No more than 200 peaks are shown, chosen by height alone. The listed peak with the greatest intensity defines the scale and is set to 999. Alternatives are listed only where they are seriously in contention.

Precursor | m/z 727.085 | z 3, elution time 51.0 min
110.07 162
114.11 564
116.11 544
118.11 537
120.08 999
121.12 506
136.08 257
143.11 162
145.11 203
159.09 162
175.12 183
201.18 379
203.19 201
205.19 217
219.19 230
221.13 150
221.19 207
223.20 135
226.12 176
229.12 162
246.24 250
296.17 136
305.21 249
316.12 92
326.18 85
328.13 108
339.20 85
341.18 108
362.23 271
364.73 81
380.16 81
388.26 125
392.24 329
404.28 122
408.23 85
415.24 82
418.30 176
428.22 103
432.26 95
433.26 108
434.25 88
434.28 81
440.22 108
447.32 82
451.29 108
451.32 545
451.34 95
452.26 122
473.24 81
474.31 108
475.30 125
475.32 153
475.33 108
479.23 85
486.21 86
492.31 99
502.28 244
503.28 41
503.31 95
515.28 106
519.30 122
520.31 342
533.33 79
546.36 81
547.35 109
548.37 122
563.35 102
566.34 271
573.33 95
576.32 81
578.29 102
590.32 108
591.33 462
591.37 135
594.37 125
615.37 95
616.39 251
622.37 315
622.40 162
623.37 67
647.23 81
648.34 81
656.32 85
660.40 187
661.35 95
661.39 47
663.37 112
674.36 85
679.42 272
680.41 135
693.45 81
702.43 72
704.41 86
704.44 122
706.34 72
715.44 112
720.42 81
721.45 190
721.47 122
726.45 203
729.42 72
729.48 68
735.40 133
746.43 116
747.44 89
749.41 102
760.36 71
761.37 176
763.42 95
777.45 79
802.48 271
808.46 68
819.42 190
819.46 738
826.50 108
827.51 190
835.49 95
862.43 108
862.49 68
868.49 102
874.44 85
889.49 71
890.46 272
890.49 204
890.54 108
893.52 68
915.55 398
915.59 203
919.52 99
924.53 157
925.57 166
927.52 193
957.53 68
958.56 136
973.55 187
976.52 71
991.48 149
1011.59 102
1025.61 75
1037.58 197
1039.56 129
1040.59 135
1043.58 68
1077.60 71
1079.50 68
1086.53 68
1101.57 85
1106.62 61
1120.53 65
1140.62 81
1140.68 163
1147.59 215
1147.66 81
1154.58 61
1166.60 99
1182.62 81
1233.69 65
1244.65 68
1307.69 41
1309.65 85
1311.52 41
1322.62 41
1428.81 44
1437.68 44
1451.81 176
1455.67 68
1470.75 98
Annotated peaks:
175.12 y1 +R
432.26 y4 +LGS
616.39 y6 +IA
715.44 y7 +V
802.48 y8 +S
915.55 y9 +L
1140.68 y11 +PQ
362.23 b1 +(+304.21)-G
475.32 b2 +I
721.45 b4 +FV
415.24 y4-17
1025.61 y10-18
447.32 a2
305.21 whole tag
114.11 reporter
116.11 reporter
118.11 reporter
121.12 reporter
Best match: (+304.21)-GIFVFGNPQLSVIALGSR (high, 90%)
PTMs: an iTRAQ 8-plex tag on the N-terminus | Elemental formula: C94[13C]7H163N26[15N]O26 | Share of listed intensity explained: 19% | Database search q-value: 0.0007 | Protein: sphinganine-1-phosphate aldolase (SGPL1, A0ABI7XME8) | Protein positions: 542-559 | Organism: Felis catus | Observed mass: 2178.233 Da | Residues the ladder does not order: F3-V4, F5-N7, P8-Q9, I13-A14, L15-S17

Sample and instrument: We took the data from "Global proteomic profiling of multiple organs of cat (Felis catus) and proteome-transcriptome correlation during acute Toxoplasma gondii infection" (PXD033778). The sample originates from Felis catus. Sample conditions: time: 7 days post-infection. The sample was digested using trypsin. For these measurements the instrument was TripleTOF 5600.